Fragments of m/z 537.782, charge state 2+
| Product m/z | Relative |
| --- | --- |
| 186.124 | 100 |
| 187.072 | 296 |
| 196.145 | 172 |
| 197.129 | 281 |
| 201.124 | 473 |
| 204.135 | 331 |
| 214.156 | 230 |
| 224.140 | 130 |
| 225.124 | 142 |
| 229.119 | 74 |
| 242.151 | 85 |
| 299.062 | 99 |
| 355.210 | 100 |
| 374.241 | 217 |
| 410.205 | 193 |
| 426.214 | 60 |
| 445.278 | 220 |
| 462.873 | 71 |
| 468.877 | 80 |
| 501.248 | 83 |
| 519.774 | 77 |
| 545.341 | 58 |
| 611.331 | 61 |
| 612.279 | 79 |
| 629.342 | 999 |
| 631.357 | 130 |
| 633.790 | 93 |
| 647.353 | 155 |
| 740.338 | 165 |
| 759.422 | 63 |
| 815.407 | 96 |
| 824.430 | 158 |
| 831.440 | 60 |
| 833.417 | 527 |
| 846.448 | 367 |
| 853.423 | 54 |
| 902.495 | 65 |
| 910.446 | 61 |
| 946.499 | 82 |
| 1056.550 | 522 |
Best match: DISQYIHAK
Probability correct: 98%
Backbone bonds with an ion: 4 of 8 | Protein match: Bud site selection protein 14 (BUD14, P27637) | Taxon: Saccharomyces cerevisiae | Observed mass: 1073.549 Da | Order taken from the database: D1-I2, Y5-I6, H7-K9
Assignments: 201.124 a2 | 229.119 b2 | 355.210 y3 | 631.357 y5 | 759.422 y6 | 846.448 y7 | 910.446 b8-H2O

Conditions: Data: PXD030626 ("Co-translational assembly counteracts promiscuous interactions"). organism=Saccharomyces cerevisiae. Experimental condition: material: affinity pull-down eluate. Enzyme used for proteolysis: trypsin. Data were collected on Orbitrap Fusion Lumos. Peaks come from MaxQuant's processed lists, in which most multiply charged fragments are given as 1+.